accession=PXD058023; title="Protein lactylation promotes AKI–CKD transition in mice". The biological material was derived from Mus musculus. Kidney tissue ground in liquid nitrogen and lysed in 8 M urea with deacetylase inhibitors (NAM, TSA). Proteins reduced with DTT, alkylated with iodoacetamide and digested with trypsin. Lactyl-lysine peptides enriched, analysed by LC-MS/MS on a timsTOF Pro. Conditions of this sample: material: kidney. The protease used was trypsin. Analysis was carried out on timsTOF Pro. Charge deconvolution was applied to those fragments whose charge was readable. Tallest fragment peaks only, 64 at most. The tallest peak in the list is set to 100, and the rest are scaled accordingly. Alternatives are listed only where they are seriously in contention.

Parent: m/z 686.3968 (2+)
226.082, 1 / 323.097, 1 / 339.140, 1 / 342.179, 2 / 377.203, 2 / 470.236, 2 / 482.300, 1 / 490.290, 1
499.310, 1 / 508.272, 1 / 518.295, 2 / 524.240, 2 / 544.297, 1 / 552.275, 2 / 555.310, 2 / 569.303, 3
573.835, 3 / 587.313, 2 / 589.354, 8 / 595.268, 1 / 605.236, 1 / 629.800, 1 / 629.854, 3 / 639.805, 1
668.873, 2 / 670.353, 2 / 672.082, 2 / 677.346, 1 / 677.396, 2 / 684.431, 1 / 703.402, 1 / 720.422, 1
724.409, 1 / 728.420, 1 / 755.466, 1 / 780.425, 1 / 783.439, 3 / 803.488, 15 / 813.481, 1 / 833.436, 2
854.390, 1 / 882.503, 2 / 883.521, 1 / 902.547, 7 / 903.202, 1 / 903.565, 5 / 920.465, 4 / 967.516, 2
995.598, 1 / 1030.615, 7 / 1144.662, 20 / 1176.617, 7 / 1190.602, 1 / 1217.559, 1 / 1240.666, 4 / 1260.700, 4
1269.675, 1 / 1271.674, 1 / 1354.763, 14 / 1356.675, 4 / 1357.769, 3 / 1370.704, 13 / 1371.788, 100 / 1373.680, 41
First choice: LNNQVK[hydroxyisobutyryl]VLTEK (90%)
Formula: C60H106N16O20; Mass error: +1.5 ppm; Matched intensity: 54%; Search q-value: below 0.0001; Protein match: Nucleoprotein TPR (Tpr, F6ZDS4); Position in protein: 159-169; Species: Mus musculus; Order not shown by the fragments: T9-K11
What each peak is:
377.203  y3
490.290  y4
589.354  y5
803.488  y6
902.547  y7
1030.615  y8
1144.662  y9
629.854  y10++
342.179  b3
470.236  b4
569.303  b5
783.439  b6
882.503  b7
995.598  b8
552.275  b5-NH3
677.396  prec-H2O++
1371.788  prec